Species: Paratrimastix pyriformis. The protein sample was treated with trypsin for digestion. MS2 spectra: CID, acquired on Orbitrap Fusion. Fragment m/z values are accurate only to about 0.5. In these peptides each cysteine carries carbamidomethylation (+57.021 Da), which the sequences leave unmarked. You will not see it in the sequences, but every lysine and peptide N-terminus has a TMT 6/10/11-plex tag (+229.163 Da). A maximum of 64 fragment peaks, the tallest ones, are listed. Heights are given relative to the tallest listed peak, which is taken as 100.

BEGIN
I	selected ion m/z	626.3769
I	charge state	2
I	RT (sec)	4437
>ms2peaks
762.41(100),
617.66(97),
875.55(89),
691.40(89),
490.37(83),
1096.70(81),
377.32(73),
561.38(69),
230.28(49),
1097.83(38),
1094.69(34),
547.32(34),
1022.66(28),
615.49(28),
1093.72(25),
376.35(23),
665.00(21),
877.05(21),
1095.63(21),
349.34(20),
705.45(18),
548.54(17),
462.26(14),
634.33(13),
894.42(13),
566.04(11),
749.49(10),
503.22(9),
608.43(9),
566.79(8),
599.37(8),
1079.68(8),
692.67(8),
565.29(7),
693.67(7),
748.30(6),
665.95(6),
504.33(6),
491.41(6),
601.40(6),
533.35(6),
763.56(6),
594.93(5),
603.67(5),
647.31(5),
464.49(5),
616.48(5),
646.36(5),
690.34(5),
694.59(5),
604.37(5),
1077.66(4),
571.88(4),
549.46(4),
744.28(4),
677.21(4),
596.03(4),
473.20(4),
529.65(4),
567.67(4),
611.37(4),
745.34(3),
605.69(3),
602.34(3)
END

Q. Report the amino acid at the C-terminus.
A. The residue is lysine (K).

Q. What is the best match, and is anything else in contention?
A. FLAGSGNK
How sure: 0.99

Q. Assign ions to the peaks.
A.
376.35: y(1) +K
547.32: y(3) +GN
634.33: y(4) +S
691.40: y(5) +G
762.41: y(6) +A
875.55: y(7) +L
377.32: b(1) +F
561.38: b(3) +LA
705.45: b(5) +GS
349.34: a(1)
462.26: a(2)
533.35: a(3)
490.37: y(2) or b(2)
617.66: p-18^2
763.56: y(6) iso1

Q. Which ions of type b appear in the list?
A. b1, b3 and b5.

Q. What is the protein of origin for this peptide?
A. Pyrophosphate--fructose 6-phosphate 1-phosphotransferase (PAPYR_9092, A0ABQ8UDD2), residues 350 to 357.